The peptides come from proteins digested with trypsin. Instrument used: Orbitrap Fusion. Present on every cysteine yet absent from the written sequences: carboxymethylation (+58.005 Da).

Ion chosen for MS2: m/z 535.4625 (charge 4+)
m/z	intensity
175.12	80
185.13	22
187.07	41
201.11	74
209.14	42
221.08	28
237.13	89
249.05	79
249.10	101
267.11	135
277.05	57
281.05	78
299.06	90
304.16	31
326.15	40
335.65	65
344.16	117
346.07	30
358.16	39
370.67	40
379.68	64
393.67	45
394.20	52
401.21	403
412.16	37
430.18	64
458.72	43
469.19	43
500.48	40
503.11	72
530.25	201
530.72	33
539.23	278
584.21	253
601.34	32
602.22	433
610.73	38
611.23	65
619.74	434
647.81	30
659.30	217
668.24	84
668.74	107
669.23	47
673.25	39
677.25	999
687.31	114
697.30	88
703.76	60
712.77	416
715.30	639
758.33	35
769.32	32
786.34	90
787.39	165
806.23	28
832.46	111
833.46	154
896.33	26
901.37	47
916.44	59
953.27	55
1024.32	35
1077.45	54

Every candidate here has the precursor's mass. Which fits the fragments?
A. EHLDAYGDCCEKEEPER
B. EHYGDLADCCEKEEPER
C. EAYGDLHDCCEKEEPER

Answer: B

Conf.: high
Peaks accounted for:
| m/z | ion |
|---|---|
| 175.12 | y1 +R |
| 304.16 | y2 +E |
| 401.21 | y3 +P |
| 201.11 | y3++ |
| 530.25 | y4 +E |
| 659.30 | y5 +E |
| 787.39 | y6 +K |
| 394.20 | y6++ |
| 916.44 | y7 +E |
| 458.72 | y7++ |
| 1077.45 | y8 +C |
| 539.23 | y8++ |
| 619.74 | y9++ +C |
| 677.25 | y10++ +D |
| 712.77 | y11++ +A |
| 769.32 | y12++ +L |
| 267.11 | b2 +EH |
| 430.18 | b3 +Y |
| 602.22 | b5 +GD |
| 715.30 | b6 +L |
| 358.16 | b6++ |
| 786.34 | b7 +A |
| 393.67 | b7++ |
| 901.37 | b8 +D |
| 530.72 | y8-NH3++ |
| 610.73 | y9-H2O++ |
| 611.23 | y9-NH3++ |
| 668.24 | y10-H2O++ |
| 668.74 | y10-NH3++ |
| 703.76 | y11-H2O++ |
| 249.10 | b2-H2O |
| 412.16 | b3-H2O |
| 469.19 | b4-H2O |
| 584.21 | b5-H2O |
| 697.30 | b6-H2O |
| 687.31 | a6 |
| 185.13 | internal LA |
| 187.07 | internal AD |
| 249.05 | internal DC-CO |
| 277.05 | internal DC |